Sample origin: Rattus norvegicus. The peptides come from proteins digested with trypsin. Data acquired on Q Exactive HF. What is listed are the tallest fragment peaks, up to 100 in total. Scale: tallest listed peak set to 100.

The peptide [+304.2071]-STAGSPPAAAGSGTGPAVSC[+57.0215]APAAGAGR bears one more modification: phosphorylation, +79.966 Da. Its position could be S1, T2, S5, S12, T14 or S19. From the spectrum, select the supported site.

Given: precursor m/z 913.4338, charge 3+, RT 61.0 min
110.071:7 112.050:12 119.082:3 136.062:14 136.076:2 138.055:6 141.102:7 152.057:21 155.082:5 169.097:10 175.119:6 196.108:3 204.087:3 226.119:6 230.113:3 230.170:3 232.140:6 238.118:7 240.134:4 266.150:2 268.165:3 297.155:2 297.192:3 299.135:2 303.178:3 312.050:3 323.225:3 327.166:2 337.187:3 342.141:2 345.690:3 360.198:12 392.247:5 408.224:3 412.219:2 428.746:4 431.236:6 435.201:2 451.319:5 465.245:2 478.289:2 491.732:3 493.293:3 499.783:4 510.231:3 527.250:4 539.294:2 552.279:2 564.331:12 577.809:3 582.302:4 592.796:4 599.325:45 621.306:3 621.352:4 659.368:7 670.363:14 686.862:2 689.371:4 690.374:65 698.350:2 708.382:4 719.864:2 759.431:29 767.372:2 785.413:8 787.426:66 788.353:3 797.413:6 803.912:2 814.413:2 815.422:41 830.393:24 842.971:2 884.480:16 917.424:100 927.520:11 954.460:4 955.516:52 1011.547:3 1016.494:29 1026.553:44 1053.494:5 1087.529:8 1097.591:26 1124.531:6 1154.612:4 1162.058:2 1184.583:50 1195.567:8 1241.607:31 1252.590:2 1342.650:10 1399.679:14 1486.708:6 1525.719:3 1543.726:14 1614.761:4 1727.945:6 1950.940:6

ion(s): b2 at 493.293, b3 at 564.331 and b4 at 621.352 | fits: S5 | does not fit: T2. Compatible with b1 at 392.247, b3 at 564.331 and b4 at 621.352: S5. Not compatible: S1. Ion(s) b9 at 1124.531, b10 at 1195.567 and y18 at 1543.726: match for S5, no match for S12. Assigned site S5: [+304.2071]-STAGS[+79.9663]PPAAAGSGTGPAVSC[+57.0215]APAAGAGR.

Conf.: firm, 99%
Assignments: 141.102 = int. PA-CO; 155.082 = int. GP; 169.097 = int. PA; 175.119 = y1; 226.119 = int. GPA; 230.113 = int. TAG; 232.140 = y2; 240.134 = int. PAA; 266.150 = int. PPA; 268.165 = int. PAV; 297.155 = int. PAAG; 303.178 = y3; 327.166 = int. TGPA; 337.187 = int. PPAA; 360.198 = y4; 392.247 = b1; 408.224 = int. PPAAA; 431.236 = y5; 465.245 = int. PPAAAG; 493.293 = b2; 564.331 = b3; 582.302 = y7-NH3; 592.796 = y13++; 599.325 = y7; 621.306 = y14++; 621.352 = b4; 670.363 = y8; 690.374 = b5-H3PO4; 787.426 = b6-H3PO4; 788.353 = b5; 830.393 = y9; 884.480 = b7-H3PO4; 917.424 = y10; 955.516 = b8-H3PO4; 1016.494 = y11; 1026.553 = b9-H3PO4; 1053.494 = b8; 1087.529 = y12; 1097.591 = b10-H3PO4; 1124.531 = b9; 1154.612 = b11-H3PO4; 1184.583 = y13; 1195.567 = b10; 1241.607 = y14; 1252.590 = b11; 1342.650 = y15; 1399.679 = y16; 1486.708 = y17; 1525.719 = y18-H2O; 1543.726 = y18; 1614.761 = y19; 1950.940 = y23